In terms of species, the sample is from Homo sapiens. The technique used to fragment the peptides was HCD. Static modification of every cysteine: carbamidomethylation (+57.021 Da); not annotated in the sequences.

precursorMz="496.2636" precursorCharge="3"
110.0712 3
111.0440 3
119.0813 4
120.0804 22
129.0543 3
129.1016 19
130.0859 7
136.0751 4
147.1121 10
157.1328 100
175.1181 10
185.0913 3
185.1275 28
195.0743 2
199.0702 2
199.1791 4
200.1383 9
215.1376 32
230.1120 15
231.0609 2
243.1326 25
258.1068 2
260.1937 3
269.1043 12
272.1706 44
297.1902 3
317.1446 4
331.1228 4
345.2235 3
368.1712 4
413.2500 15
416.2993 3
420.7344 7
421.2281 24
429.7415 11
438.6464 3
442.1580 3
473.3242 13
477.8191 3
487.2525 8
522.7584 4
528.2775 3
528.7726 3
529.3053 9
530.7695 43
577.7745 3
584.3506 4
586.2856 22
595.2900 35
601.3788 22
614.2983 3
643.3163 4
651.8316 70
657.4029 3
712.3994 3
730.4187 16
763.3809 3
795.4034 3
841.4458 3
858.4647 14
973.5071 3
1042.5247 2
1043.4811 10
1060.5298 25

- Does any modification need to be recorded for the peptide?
  None.

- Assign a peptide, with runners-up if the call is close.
  AIIESDQEQGRKL (confident)

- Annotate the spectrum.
  157.1328 a2+; 185.1275 b2+; 200.1383 y3-NH3++; 215.1376 internal-IE-CO; 230.1120 internal-QE-CO; 243.1326 internal-IE; 258.1068 internal-QE; 260.1937 y2+; 331.1228 internal-SDQ; 416.2993 y3+; 420.7344 y7-H2O++; 421.2281 y7-NH3++; 429.7415 y7++; 473.3242 y4+; 487.2525 y8++; 530.7695 y9++; 584.3506 y5-NH3+; 586.2856 y10-H2O++; 595.2900 y10++; 601.3788 y5+; 614.2983 b11++; 643.3163 y11-NH3++; 651.8316 y11++; 712.3994 y6-H2O+; 730.4187 y6+; 841.4458 y7-NH3+; 858.4647 y7+; 973.5071 y8+; 1042.5247 y9-H2O+; 1060.5298 y9+

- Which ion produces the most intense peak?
  m/z 157.1328: a2+, the first 2 residues (AI), charge 1+, minus CO.